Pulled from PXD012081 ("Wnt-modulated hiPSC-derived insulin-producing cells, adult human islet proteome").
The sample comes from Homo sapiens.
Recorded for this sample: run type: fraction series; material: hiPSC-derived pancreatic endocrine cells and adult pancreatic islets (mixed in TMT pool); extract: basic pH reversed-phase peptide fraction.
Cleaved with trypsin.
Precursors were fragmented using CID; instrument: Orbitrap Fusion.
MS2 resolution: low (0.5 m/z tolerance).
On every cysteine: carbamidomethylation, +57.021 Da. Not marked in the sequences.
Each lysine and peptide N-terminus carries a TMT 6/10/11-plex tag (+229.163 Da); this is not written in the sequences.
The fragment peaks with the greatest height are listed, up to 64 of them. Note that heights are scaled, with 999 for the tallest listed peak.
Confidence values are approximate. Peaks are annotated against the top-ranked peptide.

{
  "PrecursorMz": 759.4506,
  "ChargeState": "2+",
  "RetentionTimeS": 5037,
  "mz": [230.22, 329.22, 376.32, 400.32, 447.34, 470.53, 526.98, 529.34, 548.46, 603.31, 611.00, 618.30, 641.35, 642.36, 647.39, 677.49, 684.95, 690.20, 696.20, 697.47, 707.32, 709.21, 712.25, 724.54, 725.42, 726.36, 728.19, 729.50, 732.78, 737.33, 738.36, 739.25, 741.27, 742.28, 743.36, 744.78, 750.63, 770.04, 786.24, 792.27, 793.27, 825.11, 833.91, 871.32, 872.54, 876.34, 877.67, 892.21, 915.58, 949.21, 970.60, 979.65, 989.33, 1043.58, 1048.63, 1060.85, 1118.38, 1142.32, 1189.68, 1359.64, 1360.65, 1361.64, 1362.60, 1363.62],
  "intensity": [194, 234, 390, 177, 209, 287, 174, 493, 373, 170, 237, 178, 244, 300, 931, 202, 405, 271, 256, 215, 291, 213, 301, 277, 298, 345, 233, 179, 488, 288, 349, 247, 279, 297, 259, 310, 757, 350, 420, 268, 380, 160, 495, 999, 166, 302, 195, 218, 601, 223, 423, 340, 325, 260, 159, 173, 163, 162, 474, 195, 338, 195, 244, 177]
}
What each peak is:
871.32 → b6
647.39 → y4
750.63 → precursor-H2O++
529.34 → b3
1189.68 → y9
970.60 → b7
376.32 → y1
548.46 → y3
738.36 → b5-H2O
989.33 → y7
876.34 → y6
642.36 → b4
1043.58 → a8
329.22 → b1
447.34 → y2
400.32 → b2
1118.38 → y8
Top hit: VAELNDVTAK
Reliability: very high, 99%
Modifications: only the fixed ones
Formula: C61[13C]8H118N14[15N]2O21
Share of listed intensity explained: 36%
Bonds covered: 8 of 9
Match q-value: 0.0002
Source protein: RING finger protein 141 (RNF141, Q8WVD5)
Position in protein: 42-51
Species: Homo sapiens
Residues the ladder does not order: N5-D6